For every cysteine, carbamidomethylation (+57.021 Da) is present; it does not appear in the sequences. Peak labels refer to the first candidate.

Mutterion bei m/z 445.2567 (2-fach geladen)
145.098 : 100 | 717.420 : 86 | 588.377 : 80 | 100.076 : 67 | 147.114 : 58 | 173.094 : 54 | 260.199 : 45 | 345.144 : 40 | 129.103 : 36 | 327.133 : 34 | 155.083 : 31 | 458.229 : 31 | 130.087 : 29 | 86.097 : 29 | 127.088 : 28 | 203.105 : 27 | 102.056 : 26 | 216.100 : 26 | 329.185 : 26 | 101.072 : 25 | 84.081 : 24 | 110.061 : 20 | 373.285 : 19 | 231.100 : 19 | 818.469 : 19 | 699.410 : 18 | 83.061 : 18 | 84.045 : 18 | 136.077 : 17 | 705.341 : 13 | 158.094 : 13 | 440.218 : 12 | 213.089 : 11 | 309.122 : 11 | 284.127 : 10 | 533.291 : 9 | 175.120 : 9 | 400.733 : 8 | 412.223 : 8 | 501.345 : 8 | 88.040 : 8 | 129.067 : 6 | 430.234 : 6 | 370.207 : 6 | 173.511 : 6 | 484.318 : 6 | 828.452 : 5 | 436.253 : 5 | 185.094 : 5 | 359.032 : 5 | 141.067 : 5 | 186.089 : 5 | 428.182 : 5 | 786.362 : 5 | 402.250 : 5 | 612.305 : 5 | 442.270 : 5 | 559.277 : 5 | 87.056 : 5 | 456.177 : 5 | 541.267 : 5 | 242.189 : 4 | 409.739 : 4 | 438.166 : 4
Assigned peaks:
y1 147.114
y2 260.199
y3 373.285
y4 501.345
y5 588.377
y6 717.420
y7 818.469
y7^2+ 409.739
b2 173.094
y1-18 129.103
y1-17 130.087
y2-18 242.189
y4-17 484.318
y6-18 699.410
y7-18^2+ 400.733
b2-18 155.083
b3-18 284.127
b6-18 612.305
a2 145.098
p-18^2+ 436.253
int(TE-28) 203.105
int(TE-18) 213.089
int(SQ) 216.100
int(TE) 231.100
int(ESQ-18) 327.133
int(SQI) 329.185
int(ESQ) 345.144
int(SQII) 442.270
int(ESQI) 458.229
imm E-18 84.045
imm K-17 84.081
imm L/I 86.097
imm Q 101.072
imm E 102.056
Call: ATESQIIK
Certainty: 99%
Modifications: none
Molecular formula: C38H68N10O14
Precursor error: +8.1 ppm
Share of listed intensity explained: 75%
Bonds covered: 7 of 7
Organism: Saccharomyces cerevisiae
Neutral mass: 888.499 Da
Order not fixed by the main ion series: none

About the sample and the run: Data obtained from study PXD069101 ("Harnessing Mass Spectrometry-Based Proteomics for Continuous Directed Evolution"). The sample comes from Saccharomyces cerevisiae. Sample conditions: method: nano C18 LC, Orbitrap Fusion DDA, label-free. The proteins had been digested by trypsin. Frag. method: HCD.